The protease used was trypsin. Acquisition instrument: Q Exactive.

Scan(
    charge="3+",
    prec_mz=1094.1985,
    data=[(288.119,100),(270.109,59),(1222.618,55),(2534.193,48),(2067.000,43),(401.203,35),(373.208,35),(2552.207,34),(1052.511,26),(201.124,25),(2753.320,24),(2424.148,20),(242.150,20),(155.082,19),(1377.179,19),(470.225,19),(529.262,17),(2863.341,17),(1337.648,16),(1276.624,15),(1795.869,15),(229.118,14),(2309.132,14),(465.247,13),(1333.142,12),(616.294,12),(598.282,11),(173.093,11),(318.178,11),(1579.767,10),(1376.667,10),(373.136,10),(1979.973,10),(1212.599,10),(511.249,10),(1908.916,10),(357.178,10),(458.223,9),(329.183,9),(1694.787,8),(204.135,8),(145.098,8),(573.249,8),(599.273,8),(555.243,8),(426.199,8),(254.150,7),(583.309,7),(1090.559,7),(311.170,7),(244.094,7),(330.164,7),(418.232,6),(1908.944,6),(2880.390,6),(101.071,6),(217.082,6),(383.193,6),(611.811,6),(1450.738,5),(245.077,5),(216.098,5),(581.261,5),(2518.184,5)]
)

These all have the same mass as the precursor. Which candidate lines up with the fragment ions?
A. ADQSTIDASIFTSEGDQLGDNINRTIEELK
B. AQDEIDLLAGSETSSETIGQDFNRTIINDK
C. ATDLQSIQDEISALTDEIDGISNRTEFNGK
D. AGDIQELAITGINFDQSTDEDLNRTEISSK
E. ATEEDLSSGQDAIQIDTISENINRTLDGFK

The answer is C, ATDLQSIQDEISALTDEIDGISNRTEFNGK.

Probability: 99%
Identified fragments:
288.12,b3
270.11,b3-H2O
1222.62,y11
2534.19,y23-H2O
2067.00,y19
401.20,b4
373.21,a4
2552.21,y23
1052.51,y9
201.12,int(SI)
2424.15,y22
242.15,int(LQ)
155.08,b2-H2O
1377.18,y25++ M+1
529.26,b5
2863.34,y26-NH3
1337.65,y12
1276.62,y23++
1795.87,y16
229.12,int(DL)
2309.13,y21
465.25,y4
1333.14,y24++
616.29,b6
598.28,b6-H2O
173.09,b2
318.18,y3
1579.77,y14
1376.67,y25++
373.14,int(QDE)
1979.97,y18
511.25,b5-H2O
1908.92,y17
357.18,int(DLQ)
458.22,int(TDLQ)
329.18,int(LQS)
1694.79,y15
204.14,y2
145.10,a2
599.27,b6-NH3
583.31,y10++
1090.56,y20++
311.17,int(LQS-H2O)
244.09,int(QD)
330.16,int(TDL)
2880.39,y26
101.07,immonium Q
217.08,int(TD)
383.19,b4-H2O
611.81,y11++
1450.74,y13
245.08,int(DE)
216.10,int(QS)